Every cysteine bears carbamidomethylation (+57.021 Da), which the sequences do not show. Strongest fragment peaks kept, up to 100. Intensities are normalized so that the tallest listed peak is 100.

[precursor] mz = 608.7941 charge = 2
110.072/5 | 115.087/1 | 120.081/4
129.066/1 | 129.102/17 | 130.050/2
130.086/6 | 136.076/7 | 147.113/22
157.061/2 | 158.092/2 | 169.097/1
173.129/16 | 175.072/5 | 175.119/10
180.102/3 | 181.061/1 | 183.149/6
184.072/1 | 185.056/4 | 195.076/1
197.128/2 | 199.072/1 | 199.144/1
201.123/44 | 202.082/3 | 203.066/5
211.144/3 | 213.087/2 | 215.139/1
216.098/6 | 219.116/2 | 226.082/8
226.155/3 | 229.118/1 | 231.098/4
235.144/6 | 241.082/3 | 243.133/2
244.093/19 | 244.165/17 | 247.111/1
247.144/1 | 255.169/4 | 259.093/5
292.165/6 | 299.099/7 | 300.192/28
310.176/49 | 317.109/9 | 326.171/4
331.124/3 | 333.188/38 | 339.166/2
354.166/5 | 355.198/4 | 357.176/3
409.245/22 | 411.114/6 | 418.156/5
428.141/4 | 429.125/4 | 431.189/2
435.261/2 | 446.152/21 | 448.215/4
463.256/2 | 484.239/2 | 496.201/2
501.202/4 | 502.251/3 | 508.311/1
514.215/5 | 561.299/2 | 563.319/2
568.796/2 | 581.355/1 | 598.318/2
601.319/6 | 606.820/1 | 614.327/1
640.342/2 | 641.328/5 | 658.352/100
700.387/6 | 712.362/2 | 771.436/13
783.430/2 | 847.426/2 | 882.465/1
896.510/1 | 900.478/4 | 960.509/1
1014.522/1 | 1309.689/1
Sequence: DSNEIPIDGTR - 0.99
Calculated mass: 1215.5731 Da | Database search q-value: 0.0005
Assigned peaks:
158.092 → y1-NH3
175.072 → a2
175.119 → y1
185.056 → b2-H2O
203.066 → b2
299.099 → b3-H2O
317.109 → b3
326.171 → internal PID
331.124 → internal SNE
333.188 → y3
339.166 → internal NEI-H2O
357.176 → internal NEI
418.156 → a4
428.141 → b4-H2O
429.125 → b4-NH3
431.189 → y4-NH3
446.152 → b4
448.215 → y4
484.239 → internal PIDGT
561.299 → y5
640.342 → y6-H2O
641.328 → y6-NH3
658.352 → y6
771.436 → y7
882.465 → y8-H2O
900.478 → y8
1014.522 → y9

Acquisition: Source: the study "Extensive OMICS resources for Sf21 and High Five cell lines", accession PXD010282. The study covers Spodoptera frugiperda and Trichoplusia ni. Recorded for this sample: strain: Sf21; material: cells; extract: tryptic peptides, high pH reversed-phase prefractionated; method: MaxQuant Andromeda peak list, HCD FTMS. Cleaved with trypsin. Fragment peaks have been charge-reduced to 1+ wherever their charge could be determined.